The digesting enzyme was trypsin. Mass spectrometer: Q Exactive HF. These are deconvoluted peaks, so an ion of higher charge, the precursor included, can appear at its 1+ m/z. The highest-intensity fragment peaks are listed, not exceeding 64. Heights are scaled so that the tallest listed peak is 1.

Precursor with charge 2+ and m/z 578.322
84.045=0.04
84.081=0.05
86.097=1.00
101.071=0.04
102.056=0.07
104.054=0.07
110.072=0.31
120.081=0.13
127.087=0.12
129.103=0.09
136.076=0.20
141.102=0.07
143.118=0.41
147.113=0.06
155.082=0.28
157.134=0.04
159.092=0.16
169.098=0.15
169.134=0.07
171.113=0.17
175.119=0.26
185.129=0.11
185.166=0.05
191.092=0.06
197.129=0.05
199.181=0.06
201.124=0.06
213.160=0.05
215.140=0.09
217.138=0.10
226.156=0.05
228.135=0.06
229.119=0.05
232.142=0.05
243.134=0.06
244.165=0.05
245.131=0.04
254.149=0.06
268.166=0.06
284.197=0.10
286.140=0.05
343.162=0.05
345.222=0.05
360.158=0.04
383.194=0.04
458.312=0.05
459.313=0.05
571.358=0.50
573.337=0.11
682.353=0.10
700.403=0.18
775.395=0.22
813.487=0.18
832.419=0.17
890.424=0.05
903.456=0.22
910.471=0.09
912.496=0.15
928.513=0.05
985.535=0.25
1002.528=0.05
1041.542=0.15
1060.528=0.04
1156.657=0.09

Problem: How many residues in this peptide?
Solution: The peptide has 11 residues.

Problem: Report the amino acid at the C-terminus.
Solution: R, that is, arginine.

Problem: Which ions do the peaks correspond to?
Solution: 175.119: y1 +R, 571.358: y5, 700.403: y6 +E, 813.487: y7 +L, 928.513: y8 +D, 985.535: y9 +G, 171.113: b2 +GL, 228.135: b3 +G, 343.162: b4 +D, 143.118: a2, 169.134: int PV-CO, 197.129: int PV, 201.124: int SL, 215.140: int LE-CO, 229.119: int DL, 243.134: int LE, 286.140: int LGD, 84.045: imm(E-H2O), 86.097: imm(L/I), 102.056: imm(E)

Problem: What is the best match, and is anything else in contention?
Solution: GLGDLEPVSLR
Assignment confidence: very strong

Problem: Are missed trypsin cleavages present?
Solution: Missed sites: 0.